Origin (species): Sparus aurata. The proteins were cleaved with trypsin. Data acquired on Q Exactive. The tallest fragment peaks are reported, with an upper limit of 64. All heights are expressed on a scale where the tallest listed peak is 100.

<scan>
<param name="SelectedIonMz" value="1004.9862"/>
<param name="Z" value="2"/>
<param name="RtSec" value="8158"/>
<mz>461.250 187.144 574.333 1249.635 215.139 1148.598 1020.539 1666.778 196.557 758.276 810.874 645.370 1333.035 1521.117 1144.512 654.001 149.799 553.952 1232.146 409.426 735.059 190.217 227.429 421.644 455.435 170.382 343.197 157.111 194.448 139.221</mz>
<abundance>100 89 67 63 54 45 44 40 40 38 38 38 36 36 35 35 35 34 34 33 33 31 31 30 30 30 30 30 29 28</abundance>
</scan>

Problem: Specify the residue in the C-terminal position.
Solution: K, that is, lysine.

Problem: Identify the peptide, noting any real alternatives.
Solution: TIQEC[Carbamidomethyl]QTGAMLMAIWQK (firm, 99%)

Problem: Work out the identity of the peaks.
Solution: a2 = 187.14 | b2 = 215.14 | b3 = 343.20 | y3 = 461.25 | y4 = 574.33 | y5 = 645.37 | y8 = 1020.54 | y10 = 1148.60 | y11 = 1249.64 | y14 = 1666.78

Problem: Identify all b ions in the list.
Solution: b2 and b3.